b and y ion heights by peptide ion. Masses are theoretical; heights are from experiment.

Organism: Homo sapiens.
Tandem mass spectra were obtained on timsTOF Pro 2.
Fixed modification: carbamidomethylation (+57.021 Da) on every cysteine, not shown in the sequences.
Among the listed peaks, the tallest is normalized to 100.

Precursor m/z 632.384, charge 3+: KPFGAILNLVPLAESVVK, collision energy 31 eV
373.22 47 b3
421.25 58 b8(2+)
421.75 49 y8(2+)
432.28 46 y4
561.32 37 y5
614.37 45 b6
632.36 41 y6
727.45 100 b7
745.45 53 y7
825.48 20 b16(2+)
841.49 40 b8
842.50 73 y8
954.58 20 b9
1053.65 42 b10
1054.65 24 y10

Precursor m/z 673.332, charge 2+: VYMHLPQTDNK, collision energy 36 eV
263.14 97 b2
477.23 72 y4
531.24 100 b4
605.29 65 y5
644.32 45 b5
702.34 90 y6
815.43 56 y7
952.48 58 y8
1083.53 66 y9
1085.51 98 b9

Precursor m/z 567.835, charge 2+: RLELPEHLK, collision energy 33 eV
397.26 51 y3
399.24 92 b3
512.32 51 b4
609.37 43 b5
623.35 41 y5
738.41 100 b6
865.48 58 y7
875.47 52 b7
988.56 21 b8

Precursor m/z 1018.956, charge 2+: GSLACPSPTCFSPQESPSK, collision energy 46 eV
329.18 53 b4
331.20 71 y3
418.23 97 y4
489.21 53 b5
673.30 66 b7
770.35 84 b8
772.38 82 y7
859.42 100 y8
1166.51 13 y10
1178.50 32 b11
1548.70 59 y14

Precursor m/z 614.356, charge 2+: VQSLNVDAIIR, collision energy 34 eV
228.13 41 b2
288.20 34 y2
315.17 37 b3
401.29 45 y3
428.25 39 b4
472.32 54 y4
587.35 60 y5
641.36 24 b6
686.42 21 y6
800.46 87 y7
913.55 40 y8
1000.58 100 y9
1128.64 22 y10

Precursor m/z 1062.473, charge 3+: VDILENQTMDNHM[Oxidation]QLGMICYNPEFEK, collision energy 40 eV
328.19 100 b3
423.22 37 y3
441.27 40 b4
570.31 68 b5
600.27 29 y9(2+)
649.32 40 y5
684.36 29 b6
763.36 25 y6
812.41 38 b7
814.88 53 y13(2+)
843.37 31 b14(2+)
899.91 48 b15(2+)
913.46 14 b8
926.43 26 y7
928.42 44 b16(2+)
993.94 61 b17(2+)
1044.50 27 b9
1050.48 36 b18(2+)
1071.46 56 y17(2+)
1086.46 31 y8
1130.50 41 b19(2+)
1187.50 18 y19(2+)
1251.53 39 y20(2+)
1308.55 77 y21(2+)
1373.07 32 y22(2+)
1387.60 33 y11
1628.74 32 y13

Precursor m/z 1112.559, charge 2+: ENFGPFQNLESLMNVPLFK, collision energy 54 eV
294.18 48 y2
391.16 43 b3
504.32 100 y4
603.39 31 y5
692.30 63 b6
717.43 69 y6
820.36 30 b7
848.47 61 y7
934.41 63 b8
961.55 40 y8
1047.49 28 b9
1048.59 35 y9
1177.63 7 y10
1290.71 42 y11
1404.76 56 y12

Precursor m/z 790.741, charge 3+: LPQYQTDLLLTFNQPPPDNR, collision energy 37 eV
299.65 31 y5(2+)
348.18 47 y6(2+)
501.24 15 y4
598.29 38 y5
630.32 22 b5
695.35 100 y6
823.41 19 y7
846.40 26 b7
937.45 25 y8
959.48 25 b8
1072.57 15 b9
1084.52 21 y9
1185.56 15 y10
1185.65 14 b10
1286.70 14 b11

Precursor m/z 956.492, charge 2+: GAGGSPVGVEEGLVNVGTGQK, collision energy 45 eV
330.14 100 b5
427.19 51 b6
490.26 49 y5
526.26 44 b7
583.28 65 b8
682.35 58 b9
703.37 60 y7
802.44 37 y8
811.39 67 b10
940.44 44 b11
972.55 25 y10
997.46 40 b12
1110.54 33 b13
1209.61 23 b14
1230.63 48 y12
1329.70 49 y13
1386.72 37 y14
1422.72 36 b16
1582.84 21 y16

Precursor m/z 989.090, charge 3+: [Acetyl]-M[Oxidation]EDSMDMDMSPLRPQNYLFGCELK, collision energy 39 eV
190.05 22 b1
260.20 17 y2
319.10 20 b2
389.24 20 y3
434.12 27 b3
521.15 37 b4
549.27 3 y4
606.29 19 y5
652.20 12 b5
684.83 44 y11(2+)
753.36 33 y6
762.89 33 y12(2+)
767.22 41 b6
799.30 14 b13(2+)
819.43 12 y13(2+)
866.44 21 y7
867.95 100 y14(2+)
898.26 14 b7
911.47 91 y15(2+)
911.86 14 b15(2+)
976.99 32 y16(2+)
1013.29 15 b8
1029.51 14 y8
1034.50 49 y17(2+)
1050.41 12 b17(2+)
1100.02 23 y18(2+)
1106.95 11 b18(2+)
1143.55 8 y9
1144.33 30 b9
1157.54 13 y19(2+)
1180.49 13 b19(2+)
1223.06 16 y20(2+)
1231.36 14 b10
1266.57 24 y21(2+)
1271.61 16 y10
1324.09 12 y22(2+)
1368.66 10 y11
1388.61 28 y23(2+)
1597.60 3 b13